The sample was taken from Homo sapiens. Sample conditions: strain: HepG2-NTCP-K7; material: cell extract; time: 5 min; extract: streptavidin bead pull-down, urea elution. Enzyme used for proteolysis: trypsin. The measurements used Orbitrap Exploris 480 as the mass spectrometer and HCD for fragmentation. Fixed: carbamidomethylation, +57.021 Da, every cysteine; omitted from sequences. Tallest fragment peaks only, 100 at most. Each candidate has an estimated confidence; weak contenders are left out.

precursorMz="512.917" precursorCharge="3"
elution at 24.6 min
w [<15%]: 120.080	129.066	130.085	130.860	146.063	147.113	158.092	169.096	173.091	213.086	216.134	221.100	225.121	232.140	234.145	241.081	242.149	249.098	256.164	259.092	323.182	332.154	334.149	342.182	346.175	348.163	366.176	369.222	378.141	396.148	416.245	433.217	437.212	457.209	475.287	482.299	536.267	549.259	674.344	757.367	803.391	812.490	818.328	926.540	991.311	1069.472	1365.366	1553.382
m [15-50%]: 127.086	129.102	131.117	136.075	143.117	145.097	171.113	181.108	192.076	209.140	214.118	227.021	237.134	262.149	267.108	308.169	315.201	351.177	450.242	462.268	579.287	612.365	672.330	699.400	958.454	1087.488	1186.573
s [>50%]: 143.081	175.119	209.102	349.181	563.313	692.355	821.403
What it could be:
* (+43.01)-VAHVEHEETLSSR	0.90
Mods: carbamylation on the N-terminus
Monoisotopic mass: 1535.7328 Da
Cleavages seen: 12 of 12
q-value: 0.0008
Species: Homo sapiens
Observed mass: 1535.729 Da
Residues whose order the peaks leave open: none
Fragment ions:
175.119 y1
262.149 y2
349.181 y3
462.268 y4
563.313 y5
692.355 y6
821.403 y7
958.454 y8
1087.488 y9
1186.573 y10
143.081 b1
214.118 b2
351.177 b3
450.242 b4
579.287 b5
158.092 y1-17
332.154 y3-17
674.344 y6-18
803.391 y7-18
1069.472 y9-18
323.182 a3
181.108 int(AH-28)
209.102 int(AH)
209.140 int(HV-28)
237.134 int(HV)
241.081 int(EE-18)
249.098 int(EH-18)
259.092 int(EE)
267.108 int(EH)
308.169 int(AHV)
348.163 int(HVE-18)
366.176 int(HVE)
378.141 int(EHE-18)
396.148 int(EHE)
437.212 int(AHVE)